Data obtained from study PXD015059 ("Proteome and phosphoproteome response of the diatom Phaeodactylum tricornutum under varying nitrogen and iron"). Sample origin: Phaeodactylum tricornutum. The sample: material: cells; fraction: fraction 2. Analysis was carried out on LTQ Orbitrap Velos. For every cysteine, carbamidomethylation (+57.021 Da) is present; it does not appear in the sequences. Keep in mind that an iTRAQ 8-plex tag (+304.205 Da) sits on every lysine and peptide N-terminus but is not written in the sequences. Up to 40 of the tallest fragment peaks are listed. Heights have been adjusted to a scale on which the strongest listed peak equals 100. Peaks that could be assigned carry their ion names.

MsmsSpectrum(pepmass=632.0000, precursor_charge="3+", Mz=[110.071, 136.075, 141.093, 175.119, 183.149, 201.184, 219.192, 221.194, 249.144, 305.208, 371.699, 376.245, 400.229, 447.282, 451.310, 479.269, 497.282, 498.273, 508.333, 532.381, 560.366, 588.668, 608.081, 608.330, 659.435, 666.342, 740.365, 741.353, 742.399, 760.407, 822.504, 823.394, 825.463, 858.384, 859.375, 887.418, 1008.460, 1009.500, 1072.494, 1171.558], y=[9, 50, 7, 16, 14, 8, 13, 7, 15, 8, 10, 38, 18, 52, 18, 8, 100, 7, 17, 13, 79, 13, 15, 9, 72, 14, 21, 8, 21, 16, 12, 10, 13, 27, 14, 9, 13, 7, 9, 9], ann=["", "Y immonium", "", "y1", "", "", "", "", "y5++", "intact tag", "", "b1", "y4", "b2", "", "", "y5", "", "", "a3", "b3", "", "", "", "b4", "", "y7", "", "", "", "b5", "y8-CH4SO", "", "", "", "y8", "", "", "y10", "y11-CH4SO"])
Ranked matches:
* AALVYGQM[+15.9949]NEPPGAR: 99%
PTMs: oxidation on M8
Error: +3.2 ppm
Observed mass: 1892.978 Da